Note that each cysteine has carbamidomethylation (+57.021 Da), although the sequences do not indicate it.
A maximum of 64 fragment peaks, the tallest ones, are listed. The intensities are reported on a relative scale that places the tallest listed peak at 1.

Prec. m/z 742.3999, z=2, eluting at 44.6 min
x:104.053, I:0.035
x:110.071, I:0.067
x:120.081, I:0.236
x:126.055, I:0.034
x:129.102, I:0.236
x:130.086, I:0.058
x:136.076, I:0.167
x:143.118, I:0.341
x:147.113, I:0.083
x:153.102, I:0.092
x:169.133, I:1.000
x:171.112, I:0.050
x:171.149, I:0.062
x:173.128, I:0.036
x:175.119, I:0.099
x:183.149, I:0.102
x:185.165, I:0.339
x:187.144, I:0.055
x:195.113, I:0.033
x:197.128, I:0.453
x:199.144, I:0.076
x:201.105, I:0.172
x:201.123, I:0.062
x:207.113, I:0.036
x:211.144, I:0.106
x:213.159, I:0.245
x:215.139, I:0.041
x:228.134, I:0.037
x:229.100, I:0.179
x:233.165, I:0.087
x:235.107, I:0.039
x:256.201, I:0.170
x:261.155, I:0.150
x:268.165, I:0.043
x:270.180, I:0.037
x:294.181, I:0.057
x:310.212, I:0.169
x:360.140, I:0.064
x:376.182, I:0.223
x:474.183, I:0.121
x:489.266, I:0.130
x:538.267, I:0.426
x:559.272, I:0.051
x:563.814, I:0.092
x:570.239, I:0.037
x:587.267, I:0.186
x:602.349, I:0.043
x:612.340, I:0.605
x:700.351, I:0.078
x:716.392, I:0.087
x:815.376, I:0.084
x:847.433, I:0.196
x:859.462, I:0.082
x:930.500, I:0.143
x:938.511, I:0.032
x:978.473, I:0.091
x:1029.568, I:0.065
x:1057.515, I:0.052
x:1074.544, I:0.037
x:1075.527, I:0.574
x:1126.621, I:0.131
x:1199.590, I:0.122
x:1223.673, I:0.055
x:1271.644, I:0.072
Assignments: y1 +K (147.113) | y3 +GG (261.155) | y4 +N(deam) (376.182) | y5 +I (489.266) | y6 +I (602.349) | y7 +N (716.392) | y8 +M (847.433) | y9 +M (978.473) | y10 +P (1075.527) | y10^2 (538.267) | y12 +PV (1271.644) | b2 +VL (213.159) | b3 +P (310.212) | y1-H2O (129.102) | y1-NH3 (130.086) | a2 (185.165) | int(PVP) (294.181) | int(PMM) (360.140) | int(PMMN) (474.183) | int(PMMNI) (587.267) | int(PMMNII) (700.351) | Imm-M (104.053)
Top candidate: VLPVPMMNIIN(deam)GGK
Assignment confidence: low
Lower-ranked matches: VLPVPMMNILN(deam)GGK - low
The sequence fits with Ile and with Leu.
Neutral mass: 1482.785 Da

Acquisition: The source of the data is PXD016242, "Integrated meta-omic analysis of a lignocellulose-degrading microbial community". Conditions of this sample: organism: SEM1b microbial consortium (Ruminiclostridium thermocellum, Coprothermobacter proteolyticus, Methanothermobacter thermautotrophicus and others); material: cells from culture; medium: spruce cellulose medium; time: 13 h. Protease for the digest: trypsin. Fragmentation: HCD; instrument: Q Exactive.